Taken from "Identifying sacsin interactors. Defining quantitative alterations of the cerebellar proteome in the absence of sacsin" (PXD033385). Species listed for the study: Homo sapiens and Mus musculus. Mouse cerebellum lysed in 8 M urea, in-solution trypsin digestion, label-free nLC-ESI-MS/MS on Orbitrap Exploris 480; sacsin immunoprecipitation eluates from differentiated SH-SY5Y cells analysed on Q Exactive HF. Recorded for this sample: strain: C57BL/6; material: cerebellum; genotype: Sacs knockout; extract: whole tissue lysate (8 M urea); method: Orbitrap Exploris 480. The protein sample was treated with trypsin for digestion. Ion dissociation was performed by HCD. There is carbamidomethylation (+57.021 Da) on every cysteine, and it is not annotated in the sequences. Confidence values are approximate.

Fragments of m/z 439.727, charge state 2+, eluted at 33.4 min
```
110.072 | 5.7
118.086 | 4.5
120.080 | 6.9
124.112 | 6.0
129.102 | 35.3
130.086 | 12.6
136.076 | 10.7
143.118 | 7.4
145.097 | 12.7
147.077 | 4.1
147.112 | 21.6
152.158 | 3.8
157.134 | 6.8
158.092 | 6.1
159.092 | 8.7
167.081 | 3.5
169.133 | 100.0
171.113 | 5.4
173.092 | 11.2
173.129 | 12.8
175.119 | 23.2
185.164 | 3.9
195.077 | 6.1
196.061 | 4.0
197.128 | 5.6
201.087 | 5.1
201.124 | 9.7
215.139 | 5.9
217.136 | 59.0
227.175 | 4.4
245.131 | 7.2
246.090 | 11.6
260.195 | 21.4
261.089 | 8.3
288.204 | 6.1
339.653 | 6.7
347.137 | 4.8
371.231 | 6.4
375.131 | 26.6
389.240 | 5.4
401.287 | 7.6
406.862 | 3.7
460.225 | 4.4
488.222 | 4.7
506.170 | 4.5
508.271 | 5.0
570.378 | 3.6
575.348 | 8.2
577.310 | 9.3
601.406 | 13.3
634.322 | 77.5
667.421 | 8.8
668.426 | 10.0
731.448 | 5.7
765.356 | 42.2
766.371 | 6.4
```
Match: LMGGMEIK
Confidence: almost certain
Other contenders: none found
PTMs: none | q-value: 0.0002 | Observed mass: 877.439 Da
Labelled peaks: 129.102 y1-H2O | 130.086 y1-NH3 | 147.112 y1 | 217.136 a2 | 245.131 b2 | 246.090 internal MGG | 260.195 y2 | 371.231 y3-H2O | 375.131 internal GGME | 389.240 y3 | 577.310 y5 | 634.322 y6 | 765.356 y7